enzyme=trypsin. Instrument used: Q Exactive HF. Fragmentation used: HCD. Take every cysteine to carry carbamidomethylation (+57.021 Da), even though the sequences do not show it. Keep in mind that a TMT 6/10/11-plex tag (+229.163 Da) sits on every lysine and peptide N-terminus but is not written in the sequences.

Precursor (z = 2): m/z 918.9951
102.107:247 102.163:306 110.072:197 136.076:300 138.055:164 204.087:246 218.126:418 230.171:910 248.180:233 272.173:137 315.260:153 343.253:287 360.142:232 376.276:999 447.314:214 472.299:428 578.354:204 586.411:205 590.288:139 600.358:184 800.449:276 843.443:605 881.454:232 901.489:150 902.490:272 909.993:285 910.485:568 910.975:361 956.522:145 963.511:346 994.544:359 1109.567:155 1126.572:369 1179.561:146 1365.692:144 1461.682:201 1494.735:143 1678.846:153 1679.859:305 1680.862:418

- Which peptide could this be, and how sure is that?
  1. LEQQDLSSEMAK	very high

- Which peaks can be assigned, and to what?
  * 376.276 = y1
* 230.171 = tag ion
* 843.443 = b5
* 910.485 = parent-17^2
* 472.299 = b2
* 994.544 = y7
* 343.253 = b1
* 909.993 = parent-18^2
* 881.454 = y6
* 447.314 = y2
* 578.354 = y3
* 600.358 = b3
* 1109.567 = y8
* 315.260 = a1
* 956.522 = b6
* 1365.692 = y10
* 1494.735 = y11

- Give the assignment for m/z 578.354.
  The ion y3 gives the peak at m/z 578.354; it corresponds to the last 3 residues (MAK), charge 1+.

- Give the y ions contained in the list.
  y1, y2, y3, y6, y7, y8, y10 and y11.

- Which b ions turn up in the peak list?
  b1, b2, b3, b5 and b6.

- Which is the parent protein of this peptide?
  General transcription factor 3C polypeptide 2 (Gtf3c2, A0A8I6A405), residues 79 to 90.